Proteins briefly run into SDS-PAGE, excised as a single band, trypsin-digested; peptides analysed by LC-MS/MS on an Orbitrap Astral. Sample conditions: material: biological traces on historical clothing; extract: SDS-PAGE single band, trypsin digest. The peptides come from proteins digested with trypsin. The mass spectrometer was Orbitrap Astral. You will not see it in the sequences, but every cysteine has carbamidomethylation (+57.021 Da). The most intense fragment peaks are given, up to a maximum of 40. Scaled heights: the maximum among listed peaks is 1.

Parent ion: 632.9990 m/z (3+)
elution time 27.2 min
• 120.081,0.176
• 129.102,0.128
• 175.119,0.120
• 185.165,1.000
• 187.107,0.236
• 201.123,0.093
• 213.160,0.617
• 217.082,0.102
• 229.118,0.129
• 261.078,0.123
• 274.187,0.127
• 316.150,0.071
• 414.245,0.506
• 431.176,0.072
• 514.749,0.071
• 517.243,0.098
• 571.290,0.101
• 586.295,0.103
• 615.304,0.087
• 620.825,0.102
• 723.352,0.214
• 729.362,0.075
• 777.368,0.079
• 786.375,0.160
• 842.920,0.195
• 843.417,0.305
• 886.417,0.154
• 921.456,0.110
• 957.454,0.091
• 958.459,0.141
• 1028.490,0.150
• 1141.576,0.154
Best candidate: VLLDTDVLAAYHGDPAAR
Probability: 0.99
Other possibilities: -
Mods: none | Molecular formula: C84H133N23O27 | Precursor error: +0.6 ppm | Bonds covered: 11 of 17 | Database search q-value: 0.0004 | Precursor neutral mass: 1895.975 Da | Order not fixed by the main ion series: V1-L2, D4-D6, G13-D14, P15-A17
Peak identities: y1 175.12 | y4 414.25 | y6 586.30 | y7 723.35 | y8 886.42 | y9 957.45 | y10 1028.49 | y10 2+ 514.75 | y11 1141.58 | y11 2+ 571.29 | y12 2+ 620.83 | y15 2+ 786.38 | y16 2+ 842.92 | b2 213.16 | y15-H2O 2+ 777.37 | a2 185.17 | internal-LD-CO 201.12 | internal-DT 217.08 | internal-LD 229.12 | internal-TDV 316.15 | internal-DTDV 431.18 | y16 2+ M+1 843.42